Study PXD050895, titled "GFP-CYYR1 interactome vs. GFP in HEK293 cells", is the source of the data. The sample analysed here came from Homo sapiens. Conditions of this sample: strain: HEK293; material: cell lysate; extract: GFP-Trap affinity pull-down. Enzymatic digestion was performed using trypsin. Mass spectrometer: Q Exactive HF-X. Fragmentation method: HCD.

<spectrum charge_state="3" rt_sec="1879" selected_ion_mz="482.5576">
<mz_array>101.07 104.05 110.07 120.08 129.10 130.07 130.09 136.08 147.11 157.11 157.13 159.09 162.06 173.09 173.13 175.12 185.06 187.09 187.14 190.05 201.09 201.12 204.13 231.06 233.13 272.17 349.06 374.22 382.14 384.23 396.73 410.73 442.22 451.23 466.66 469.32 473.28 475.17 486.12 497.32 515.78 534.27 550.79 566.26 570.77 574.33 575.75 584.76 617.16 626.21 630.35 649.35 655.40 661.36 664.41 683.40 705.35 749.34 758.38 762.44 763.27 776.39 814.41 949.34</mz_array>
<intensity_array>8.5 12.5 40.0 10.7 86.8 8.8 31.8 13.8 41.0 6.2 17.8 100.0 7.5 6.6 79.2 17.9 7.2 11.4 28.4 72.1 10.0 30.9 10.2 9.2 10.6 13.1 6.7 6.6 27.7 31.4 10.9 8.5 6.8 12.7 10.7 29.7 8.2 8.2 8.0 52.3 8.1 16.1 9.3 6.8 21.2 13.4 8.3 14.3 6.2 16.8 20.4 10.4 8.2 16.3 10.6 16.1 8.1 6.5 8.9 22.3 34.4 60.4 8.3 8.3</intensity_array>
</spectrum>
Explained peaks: 147.11 y1 | 626.21 y6 | 763.27 y7 | 382.14 y7(2+) | 949.34 y8 | 475.17 y8(2+) | 384.23 b4 | 497.32 b5 | 683.40 b6 | 410.73 b7(2+) | 129.10 y1-H2O | 130.09 y1-NH3 | 466.66 y8-NH3(2+) | 469.32 a5 | 655.40 a6 | 104.05 imm. M | 110.07 imm. H | 159.09 imm. W
ID: RAVGIWHCGS(-h2o)CM(ox)K
Est. probability: 35%
Close rivals: something else (65%)
Precursor neutral mass: 1444.651 Da